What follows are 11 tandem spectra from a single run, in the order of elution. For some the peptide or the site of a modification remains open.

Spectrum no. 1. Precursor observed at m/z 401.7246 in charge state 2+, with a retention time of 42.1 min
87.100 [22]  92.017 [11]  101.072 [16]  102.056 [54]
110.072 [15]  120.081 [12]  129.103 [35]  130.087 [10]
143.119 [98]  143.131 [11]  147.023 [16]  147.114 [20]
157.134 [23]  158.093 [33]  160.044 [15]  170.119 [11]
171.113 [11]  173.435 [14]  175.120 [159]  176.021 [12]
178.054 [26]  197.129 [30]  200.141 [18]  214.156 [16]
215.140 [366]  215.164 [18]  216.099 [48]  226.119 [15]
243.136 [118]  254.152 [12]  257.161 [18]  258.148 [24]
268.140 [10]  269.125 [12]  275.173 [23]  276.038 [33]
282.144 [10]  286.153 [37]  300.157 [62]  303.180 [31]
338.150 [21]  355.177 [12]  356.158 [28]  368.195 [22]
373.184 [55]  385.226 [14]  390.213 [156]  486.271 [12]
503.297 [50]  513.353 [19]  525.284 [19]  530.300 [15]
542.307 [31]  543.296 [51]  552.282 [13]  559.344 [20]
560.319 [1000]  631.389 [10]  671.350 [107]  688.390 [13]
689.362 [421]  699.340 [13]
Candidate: LEGLSQR
Confidence: almost certain
Formula: C33H59N11O12; Calculated monoisotopic mass: 801.4345 Da; Bond coverage: 6 of 6; Protein match: Myosin-9 (MYH9, P35579); Protein's organism: Homo sapiens
Identified fragments: 101.07 = immonium Q | 102.06 = immonium E | 143.12 = int. GL-CO | 158.09 = y1-NH3 | 171.11 = int. GL | 175.12 = y1 | 215.14 = a2 | 216.10 = int. SQ | 243.14 = b2 | 258.15 = int. GLS | 282.14 = b3-H2O | 286.15 = y2-NH3 | 300.16 = b3 | 303.18 = y2 | 373.18 = y3-NH3 | 390.21 = y3 | 486.27 = y4-NH3 | 503.30 = y4 | 542.31 = y5-H2O | 543.30 = y5-NH3 | 560.32 = y5 | 671.35 = y6-H2O | 689.36 = y6

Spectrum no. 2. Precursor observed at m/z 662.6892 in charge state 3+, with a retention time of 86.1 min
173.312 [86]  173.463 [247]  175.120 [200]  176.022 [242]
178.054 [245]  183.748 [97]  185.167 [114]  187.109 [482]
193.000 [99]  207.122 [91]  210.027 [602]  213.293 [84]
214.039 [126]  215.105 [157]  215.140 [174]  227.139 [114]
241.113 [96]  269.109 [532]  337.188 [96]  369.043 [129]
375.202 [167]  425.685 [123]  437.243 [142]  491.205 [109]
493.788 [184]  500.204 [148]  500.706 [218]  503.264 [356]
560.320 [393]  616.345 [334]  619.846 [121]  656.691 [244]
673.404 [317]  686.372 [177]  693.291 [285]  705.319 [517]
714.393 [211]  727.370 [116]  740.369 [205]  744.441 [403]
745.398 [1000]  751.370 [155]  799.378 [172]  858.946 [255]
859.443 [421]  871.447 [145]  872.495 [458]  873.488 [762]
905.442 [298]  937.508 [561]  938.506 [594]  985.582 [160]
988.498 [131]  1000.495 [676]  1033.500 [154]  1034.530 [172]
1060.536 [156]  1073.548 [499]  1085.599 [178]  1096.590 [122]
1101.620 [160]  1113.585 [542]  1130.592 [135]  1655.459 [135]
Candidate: ELLRTQ(deam)EELKELQAER
Confidence: highly likely
Formula: C84H144N24O31; Calculated monoisotopic mass: 1985.0429 Da; Bond coverage: 8 of 15; Protein match: Cingulin (CGN, Q9P2M7); Protein's organism: Homo sapiens
Identified fragments: 175.12 = y1 | 215.14 = a2 | 375.20 = y3 | 437.24 = y7++ | 493.79 = y8++ | 503.26 = y4 | 616.35 = y5 | 656.69 = parent-H2O+++ | 727.37 = y6-H2O | 745.40 = y6 | 871.45 = b7 | 873.49 = y7 | 1000.50 = b8 | 1113.59 = b9

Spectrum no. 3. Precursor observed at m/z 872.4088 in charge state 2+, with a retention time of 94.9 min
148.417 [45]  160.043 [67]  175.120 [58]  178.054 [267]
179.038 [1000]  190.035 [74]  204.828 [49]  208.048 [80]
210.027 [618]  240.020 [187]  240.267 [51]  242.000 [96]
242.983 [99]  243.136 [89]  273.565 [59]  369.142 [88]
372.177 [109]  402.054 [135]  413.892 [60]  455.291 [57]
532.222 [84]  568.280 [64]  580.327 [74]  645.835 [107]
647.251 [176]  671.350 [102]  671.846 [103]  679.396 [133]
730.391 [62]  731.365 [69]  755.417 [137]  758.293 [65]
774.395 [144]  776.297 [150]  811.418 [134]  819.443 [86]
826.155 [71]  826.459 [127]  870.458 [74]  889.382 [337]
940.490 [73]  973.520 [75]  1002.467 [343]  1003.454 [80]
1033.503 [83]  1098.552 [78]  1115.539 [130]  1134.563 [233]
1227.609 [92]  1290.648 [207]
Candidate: LEEEQIILEDQN(-nh3)C(cam)K
Confidence: about even
Next best: LEEEQIILEDQ(-nh3)NC(cam)K - less likely
Positional isomers that this scan does not fully resolve.
Identified fragments for the leading candidate: 243.14 = b2 | 372.18 = b3 | 532.22 = y4 | 647.25 = y5 | 758.29 = y6-H2O | 776.30 = y6 | 889.38 = y7 | 1002.47 = y8 | 1115.54 = y9

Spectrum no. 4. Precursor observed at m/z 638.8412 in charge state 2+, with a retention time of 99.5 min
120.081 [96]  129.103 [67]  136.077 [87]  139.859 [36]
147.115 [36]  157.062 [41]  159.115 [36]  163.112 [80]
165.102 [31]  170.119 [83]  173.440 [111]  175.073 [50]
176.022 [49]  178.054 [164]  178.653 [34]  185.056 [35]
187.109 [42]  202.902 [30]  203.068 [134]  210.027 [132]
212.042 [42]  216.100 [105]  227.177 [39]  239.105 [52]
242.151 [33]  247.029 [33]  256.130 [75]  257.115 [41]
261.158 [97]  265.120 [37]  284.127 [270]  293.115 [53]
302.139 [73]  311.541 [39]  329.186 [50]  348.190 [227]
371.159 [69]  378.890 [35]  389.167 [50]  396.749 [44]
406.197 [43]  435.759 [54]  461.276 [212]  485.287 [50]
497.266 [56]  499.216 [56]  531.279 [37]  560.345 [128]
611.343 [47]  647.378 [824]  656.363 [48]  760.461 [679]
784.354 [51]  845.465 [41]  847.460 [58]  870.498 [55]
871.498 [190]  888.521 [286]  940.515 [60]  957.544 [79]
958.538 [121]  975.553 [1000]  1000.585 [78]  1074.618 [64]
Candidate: N(deam)SVSQISVLSGGK
Confidence: almost certain
Formula: C53H93N15O21; Calculated monoisotopic mass: 1275.6670 Da; Bond coverage: 10 of 12; Protein match: Actin-related protein 2/3 complex subunit 1B (ARPC1B, O15143); Protein's organism: Homo sapiens
Identified fragments: 129.10 = y1-H2O | 147.12 = y1 | 175.07 = a2 | 185.06 = b2-H2O | 187.11 = y2-NH3 | 203.07 = b2 | 216.10 = int. SQ | 242.15 = int. QI | 261.16 = y3 | 284.13 = b3-H2O | 302.14 = b3 | 329.19 = int. SQI | 348.19 = y4 | 371.16 = b4-H2O | 389.17 = b4 | 435.76 = y9-H2O++ | 461.28 = y5 | 499.22 = b5-H2O | 560.35 = y6 | 647.38 = y7 | 760.46 = y8 | 871.50 = y9-NH3 | 888.52 = y9 | 957.54 = y10-H2O | 975.55 = y10 | 1074.62 = y11

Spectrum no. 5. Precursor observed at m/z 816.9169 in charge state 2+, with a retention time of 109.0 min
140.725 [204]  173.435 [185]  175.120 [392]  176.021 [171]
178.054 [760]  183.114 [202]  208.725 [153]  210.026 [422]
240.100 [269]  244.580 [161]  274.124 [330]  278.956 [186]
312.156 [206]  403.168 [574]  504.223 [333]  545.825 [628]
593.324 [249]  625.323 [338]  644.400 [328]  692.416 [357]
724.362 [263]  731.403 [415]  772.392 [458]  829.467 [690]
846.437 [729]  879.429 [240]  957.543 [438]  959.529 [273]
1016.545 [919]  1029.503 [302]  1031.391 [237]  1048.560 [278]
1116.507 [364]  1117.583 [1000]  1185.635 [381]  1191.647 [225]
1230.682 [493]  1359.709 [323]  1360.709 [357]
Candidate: IC(cam)ELTGIDQSVLER
Confidence: almost certain
Formula: C68H117N19O25S; Calculated monoisotopic mass: 1631.8189 Da; Bond coverage: 8 of 13; Protein match: Unconventional myosin-Ib (MYO1B, O43795); Protein's organism: Homo sapiens
Identified fragments: 175.12 = y1 | 274.12 = b2 | 403.17 = b3 | 731.40 = y6 | 846.44 = y7 | 959.53 = y8 | 1016.55 = y9 | 1117.58 = y10 | 1230.68 = y11 | 1359.71 = y12 | 1360.71 = y12 isotope

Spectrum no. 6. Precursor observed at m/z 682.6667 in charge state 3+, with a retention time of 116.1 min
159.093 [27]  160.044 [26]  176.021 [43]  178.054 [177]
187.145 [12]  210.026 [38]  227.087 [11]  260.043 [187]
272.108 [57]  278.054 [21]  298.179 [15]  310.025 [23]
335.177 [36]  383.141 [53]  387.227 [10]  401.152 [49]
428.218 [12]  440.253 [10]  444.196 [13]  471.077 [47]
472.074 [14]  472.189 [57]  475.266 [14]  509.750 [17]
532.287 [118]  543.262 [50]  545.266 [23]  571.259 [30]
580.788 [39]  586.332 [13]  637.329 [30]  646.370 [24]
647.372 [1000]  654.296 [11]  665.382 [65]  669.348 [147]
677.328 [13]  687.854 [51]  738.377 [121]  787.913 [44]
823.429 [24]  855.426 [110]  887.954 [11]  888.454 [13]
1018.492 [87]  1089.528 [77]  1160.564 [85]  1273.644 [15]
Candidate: C(pyrocam)KEAVTTIAAYWHGTQAR
Confidence: more likely than not
Identified fragments: 159.09 = immonium W | 272.11 = b2 | 335.18 = y6++ | 383.14 = b3-H2O | 387.23 = int. TTIA | 401.15 = b3 | 428.22 = y7++ | 444.20 = a4 | 472.19 = b4 | 475.27 = y4 | 509.75 = y8++ | 532.29 = y5 | 543.26 = a5 | 545.27 = y9++ | 571.26 = b5 | 580.79 = y10++ | 637.33 = y11++ | 654.30 = b6-H2O | 669.35 = y6 | 687.85 = y12++ | 738.38 = y13++ | 787.91 = y14++ | 823.43 = y15++ | 855.43 = y7 | 887.95 = y16++ | 888.45 = y16++ isotope | 1018.49 = y8 | 1089.53 = y9 | 1160.56 = y10 | 1273.64 = y11

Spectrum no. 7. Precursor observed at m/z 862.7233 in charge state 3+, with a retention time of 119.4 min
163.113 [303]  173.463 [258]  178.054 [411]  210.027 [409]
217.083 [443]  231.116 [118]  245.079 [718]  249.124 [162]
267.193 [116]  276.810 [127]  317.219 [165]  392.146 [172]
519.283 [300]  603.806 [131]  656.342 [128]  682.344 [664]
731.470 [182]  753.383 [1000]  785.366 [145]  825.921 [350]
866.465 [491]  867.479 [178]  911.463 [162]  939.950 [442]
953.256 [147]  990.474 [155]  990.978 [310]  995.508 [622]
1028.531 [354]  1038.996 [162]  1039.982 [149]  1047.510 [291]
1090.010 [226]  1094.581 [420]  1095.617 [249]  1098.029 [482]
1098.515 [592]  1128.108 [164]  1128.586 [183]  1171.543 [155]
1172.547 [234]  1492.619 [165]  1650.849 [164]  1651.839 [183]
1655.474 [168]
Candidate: not identified

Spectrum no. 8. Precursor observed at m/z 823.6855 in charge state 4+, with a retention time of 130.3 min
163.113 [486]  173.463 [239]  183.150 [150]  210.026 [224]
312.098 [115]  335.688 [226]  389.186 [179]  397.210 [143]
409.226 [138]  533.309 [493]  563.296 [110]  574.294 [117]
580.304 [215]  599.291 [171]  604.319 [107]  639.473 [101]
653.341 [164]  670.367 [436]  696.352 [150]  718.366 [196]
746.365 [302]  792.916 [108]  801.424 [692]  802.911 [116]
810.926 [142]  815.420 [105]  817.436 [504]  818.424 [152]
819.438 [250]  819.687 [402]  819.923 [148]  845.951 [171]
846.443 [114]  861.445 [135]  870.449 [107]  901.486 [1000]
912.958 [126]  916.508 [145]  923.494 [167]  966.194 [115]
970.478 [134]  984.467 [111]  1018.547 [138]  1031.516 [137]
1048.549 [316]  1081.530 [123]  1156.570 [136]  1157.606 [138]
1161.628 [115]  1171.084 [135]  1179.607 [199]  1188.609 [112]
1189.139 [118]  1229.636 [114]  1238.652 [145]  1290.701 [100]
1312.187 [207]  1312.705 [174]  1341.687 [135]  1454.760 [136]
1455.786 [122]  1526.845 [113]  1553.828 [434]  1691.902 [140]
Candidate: LN(-nh3)SVQSSERPLFLVHPIEGSTTVFHSLASR
Confidence: less likely
Next best: LNSVQ(-nh3)SSERPLFLVHPIEGSTTVFHSLASR - less likely
Positional isomers that this scan does not fully resolve.
Identified fragments for the leading candidate: 335.69 = y6++ | 397.21 = b4 | 409.23 = y7++ | 533.31 = y5 | 580.30 = y16+++ | 653.34 = y6-NH3 | 670.37 = y6 | 696.35 = y13++ | 792.92 = y15-NH3++ | 801.42 = y15++ | 817.44 = y7 | 819.44 = parent-NH3++++ | 819.69 = parent-NH3++++ isotope | 845.95 = b15++ | 861.45 = y16-NH3++ | 916.51 = y8 | 984.47 = b9 | 1081.53 = b10 | 1179.61 = b22-H2O++ | 1188.61 = b22++ | 1229.64 = b23-NH3++ | 1341.69 = b12 | 1454.76 = b13 | 1553.83 = b14

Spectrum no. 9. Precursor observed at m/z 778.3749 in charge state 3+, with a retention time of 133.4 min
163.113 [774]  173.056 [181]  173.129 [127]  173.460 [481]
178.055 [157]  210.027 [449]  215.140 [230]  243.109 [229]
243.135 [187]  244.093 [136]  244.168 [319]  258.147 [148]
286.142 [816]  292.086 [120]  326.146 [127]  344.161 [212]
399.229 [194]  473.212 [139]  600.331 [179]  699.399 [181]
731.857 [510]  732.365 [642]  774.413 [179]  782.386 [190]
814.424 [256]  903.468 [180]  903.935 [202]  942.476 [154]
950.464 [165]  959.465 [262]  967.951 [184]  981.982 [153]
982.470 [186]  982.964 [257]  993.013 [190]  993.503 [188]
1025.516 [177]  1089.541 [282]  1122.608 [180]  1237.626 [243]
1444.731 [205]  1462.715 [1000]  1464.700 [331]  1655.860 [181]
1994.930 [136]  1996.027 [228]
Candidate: DGLLENQTPEFFQDVC(cam)K(cr)PK
Confidence: more likely than not
Identified fragments: 173.06 = b2 | 244.17 = y2 | 258.15 = a3 | 286.14 = b3 | 326.15 = int. NQT-H2O | 344.16 = int. NQT | 399.23 = b4 | 600.33 = y4 | 699.40 = y5 | 731.86 = y11++ | 732.37 = y11++ isotope | 782.39 = y12++ | 814.42 = y6 | 942.48 = y7 | 950.46 = b9-H2O | 959.47 = y15-NH3++ | 967.95 = y15++ | 1089.54 = y8 | 1444.73 = y11-H2O | 1462.72 = y11

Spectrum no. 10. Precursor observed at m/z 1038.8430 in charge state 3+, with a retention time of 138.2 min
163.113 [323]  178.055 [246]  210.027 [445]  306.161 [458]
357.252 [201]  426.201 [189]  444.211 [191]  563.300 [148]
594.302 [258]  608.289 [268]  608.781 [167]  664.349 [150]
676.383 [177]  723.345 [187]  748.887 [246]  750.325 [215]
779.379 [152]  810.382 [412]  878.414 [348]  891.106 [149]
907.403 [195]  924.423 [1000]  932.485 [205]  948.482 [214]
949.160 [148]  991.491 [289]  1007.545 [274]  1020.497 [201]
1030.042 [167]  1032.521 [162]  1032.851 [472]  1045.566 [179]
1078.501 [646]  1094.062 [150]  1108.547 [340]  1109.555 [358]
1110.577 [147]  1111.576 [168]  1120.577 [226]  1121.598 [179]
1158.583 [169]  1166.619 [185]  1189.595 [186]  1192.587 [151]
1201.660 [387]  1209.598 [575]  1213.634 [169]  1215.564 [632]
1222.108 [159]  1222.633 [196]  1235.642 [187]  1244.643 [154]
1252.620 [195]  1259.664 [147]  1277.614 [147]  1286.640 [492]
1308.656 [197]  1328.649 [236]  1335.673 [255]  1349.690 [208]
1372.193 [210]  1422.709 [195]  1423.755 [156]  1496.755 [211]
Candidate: EAATAVEQ(deam)EKEILLEMIHSIQNSQDMR
Confidence: more likely than not
Next best: EAATAVEQEKEILLEMIHSIQNSQDMR selected as M+1 - less likely
A deamidated peptide is hard to tell from a heavier isotope of the unmodified one.
Identified fragments for the leading candidate: 306.16 = y2 | 426.20 = b5-H2O | 444.21 = b5 | 608.29 = y10++ | 750.33 = y6 | 1020.50 = y17-NH3++ | 1032.85 = parent-H2O+++ | 1078.50 = y9 | 1215.56 = y10 | 1222.11 = y20++ | 1277.61 = y21-H2O++ | 1286.64 = y21++ | 1328.65 = y11

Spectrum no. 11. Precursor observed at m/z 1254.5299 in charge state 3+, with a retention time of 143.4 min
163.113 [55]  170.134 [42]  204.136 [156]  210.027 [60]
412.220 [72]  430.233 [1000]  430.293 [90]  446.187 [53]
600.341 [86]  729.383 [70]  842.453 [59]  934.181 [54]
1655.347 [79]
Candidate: SSGDVLETFNFLENADDSDEDEENDMIEGIPEGK selected as M+1
Confidence: less likely
Next best: SSGDVLETFN(deam)FLENADDSDEDEENDMIEGIPEGK - less likely; SSGDVLETFNFLEN(deam)ADDSDEDEENDMIEGIPEGK - less likely; SSGDVLETFNFLENADDSDEDEEN(deam)DMIEGIPEGK - less likely
A deamidated peptide is hard to tell from a heavier isotope of the unmodified one.
Identified fragments for the leading candidate: 204.14 = y2 | 412.22 = y4-H2O | 430.23 = y4 | 446.19 = b5 | 600.34 = y6 | 729.38 = y7

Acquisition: The sample was taken from Homo sapiens. GFP-Trap pull-down of eYFP-ATZ from cross-linked Huh7.5 lysates; on-bead reduction, alkylation (chloroacetamide) and trypsin digestion; C18 desalting; nanoLC (PepMap C18 50 cm, 180 min) with DDA CID on Orbitrap Fusion or Q Exactive HF. Experimental condition: strain: Huh7.5; material: hepatoma cells; treatment: transfected with eYFP-ATZ; extract: GFP-Trap pull-down of eYFP-ATZ. Enzyme: trypsin. The fragments were produced by HCD.